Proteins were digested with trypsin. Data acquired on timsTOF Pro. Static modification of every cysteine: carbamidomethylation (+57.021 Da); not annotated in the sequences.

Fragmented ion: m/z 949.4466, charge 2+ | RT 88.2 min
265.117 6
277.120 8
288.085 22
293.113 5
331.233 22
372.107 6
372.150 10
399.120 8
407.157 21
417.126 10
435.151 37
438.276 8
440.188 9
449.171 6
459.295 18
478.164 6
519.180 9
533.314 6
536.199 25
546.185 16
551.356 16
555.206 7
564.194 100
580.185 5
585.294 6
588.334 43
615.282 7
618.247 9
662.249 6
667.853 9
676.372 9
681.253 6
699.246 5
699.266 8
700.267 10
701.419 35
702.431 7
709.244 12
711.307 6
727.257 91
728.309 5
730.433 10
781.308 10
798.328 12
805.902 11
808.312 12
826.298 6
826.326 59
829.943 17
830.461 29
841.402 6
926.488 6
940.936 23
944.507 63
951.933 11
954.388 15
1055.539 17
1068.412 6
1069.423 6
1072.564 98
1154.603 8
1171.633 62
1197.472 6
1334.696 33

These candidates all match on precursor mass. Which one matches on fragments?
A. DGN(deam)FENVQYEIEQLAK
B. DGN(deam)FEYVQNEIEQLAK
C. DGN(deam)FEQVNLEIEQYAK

Select B (DGN(deam)FEYVQNEIEQLAK). b and y ions matched: 13 for A, 18 for B and 6 for C.

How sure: very likely, 95%
Peak identities: [(331.233, "y3"), (459.295, "y4"), (588.334, "y5"), (701.419, "y6"), (830.461, "y7"), (944.507, "y8"), (1072.564, "y9"), (1171.633, "y10"), (1334.696, "y11"), (667.853, "y11++"), (805.902, "y13++"), (288.085, "b3"), (435.151, "b4"), (564.194, "b5"), (727.257, "b6"), (826.326, "b7"), (954.388, "b8"), (1197.472, "b10"), (926.488, "y8-H2O"), (1055.539, "y9-NH3"), (1154.603, "y10-NH3"), (546.185, "b5-H2O"), (709.244, "b6-H2O"), (808.312, "b7-H2O"), (407.157, "a4"), (536.199, "a5"), (699.266, "a6"), (798.328, "a7"), (940.936, "precursor-NH3++"), (265.117, "internal-EY-CO"), (277.120, "internal-FE"), (293.113, "internal-EY"), (372.150, "internal-QNE"), (555.206, "internal-N(deam)FEY")]